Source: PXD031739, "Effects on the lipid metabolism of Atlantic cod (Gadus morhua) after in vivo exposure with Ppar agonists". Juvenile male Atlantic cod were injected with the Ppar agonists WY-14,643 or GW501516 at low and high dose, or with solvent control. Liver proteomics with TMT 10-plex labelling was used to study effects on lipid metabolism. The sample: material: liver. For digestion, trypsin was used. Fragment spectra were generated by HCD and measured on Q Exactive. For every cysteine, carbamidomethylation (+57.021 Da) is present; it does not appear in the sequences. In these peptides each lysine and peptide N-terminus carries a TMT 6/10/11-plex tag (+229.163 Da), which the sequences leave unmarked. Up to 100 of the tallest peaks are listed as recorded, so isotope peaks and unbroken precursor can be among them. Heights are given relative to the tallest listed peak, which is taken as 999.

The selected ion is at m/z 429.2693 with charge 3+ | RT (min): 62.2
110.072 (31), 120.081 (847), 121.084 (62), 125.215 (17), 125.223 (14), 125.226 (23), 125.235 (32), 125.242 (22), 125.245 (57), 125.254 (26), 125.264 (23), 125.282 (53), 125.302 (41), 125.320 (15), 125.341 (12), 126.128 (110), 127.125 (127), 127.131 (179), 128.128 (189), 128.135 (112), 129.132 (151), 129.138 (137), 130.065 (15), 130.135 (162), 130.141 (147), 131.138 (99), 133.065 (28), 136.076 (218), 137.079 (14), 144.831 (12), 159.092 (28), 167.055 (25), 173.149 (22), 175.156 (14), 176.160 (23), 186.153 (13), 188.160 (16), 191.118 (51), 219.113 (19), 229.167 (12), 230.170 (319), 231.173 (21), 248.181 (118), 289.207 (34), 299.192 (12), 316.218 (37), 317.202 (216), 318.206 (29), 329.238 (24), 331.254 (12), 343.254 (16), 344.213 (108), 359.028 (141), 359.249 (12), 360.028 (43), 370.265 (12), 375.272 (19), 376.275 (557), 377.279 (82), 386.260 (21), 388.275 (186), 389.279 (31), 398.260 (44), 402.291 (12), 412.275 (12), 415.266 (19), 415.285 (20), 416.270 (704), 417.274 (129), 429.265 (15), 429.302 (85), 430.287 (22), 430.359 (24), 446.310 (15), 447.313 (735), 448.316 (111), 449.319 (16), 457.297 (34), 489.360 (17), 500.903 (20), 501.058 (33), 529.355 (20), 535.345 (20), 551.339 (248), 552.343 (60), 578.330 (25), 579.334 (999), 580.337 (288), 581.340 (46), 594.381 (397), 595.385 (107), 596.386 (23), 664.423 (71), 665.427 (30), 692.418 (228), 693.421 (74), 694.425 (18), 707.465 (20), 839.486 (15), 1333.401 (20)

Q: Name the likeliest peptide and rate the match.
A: SVYIFAK [99%]

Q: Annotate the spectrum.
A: 376.275 -> y1 +K, 447.313 -> y2 +A, 594.381 -> y3 +F, 707.465 -> y4 +I, 317.202 -> b1 +S, 416.270 -> b2 +V, 579.334 -> b3 +Y, 692.418 -> b4 +I, 839.486 -> b5 +F, 359.249 -> y1-NH3, 429.302 -> y2-H2O, 398.260 -> b2-H2O, 289.207 -> a1, 388.275 -> a2, 551.339 -> a3, 664.423 -> a4, 191.118 -> internal FA-CO, 219.113 -> internal FA, 120.081 -> Imm-F, 136.076 -> Imm-Y, 230.170 -> intact tag, 126.128 -> tag reporter, 127.125 -> tag reporter, 127.131 -> tag reporter, 128.128 -> tag reporter, 128.135 -> tag reporter, 129.132 -> tag reporter, 129.138 -> tag reporter, 130.135 -> tag reporter, 130.141 -> tag reporter, 131.138 -> tag reporter, 121.084 -> Imm-F isotope, 137.079 -> Imm-Y isotope, 231.173 -> intact tag isotope, 318.206 -> b1 isotope, 377.279 -> y1 isotope, 389.279 -> a2 isotope, 417.274 -> b2 isotope, 448.316 -> y2 isotope, 449.319 -> y2 2nd isotope, 552.343 -> a3 isotope, 580.337 -> b3 isotope, 581.340 -> b3 2nd isotope, 595.385 -> y3 isotope, 596.386 -> y3 2nd isotope, 665.427 -> a4 isotope, 693.421 -> b4 isotope, 694.425 -> b4 2nd isotope

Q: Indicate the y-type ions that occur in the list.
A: y1, y2, y3 and y4.

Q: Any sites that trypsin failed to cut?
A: No, none.

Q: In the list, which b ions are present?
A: b1, b2, b3, b4 and b5.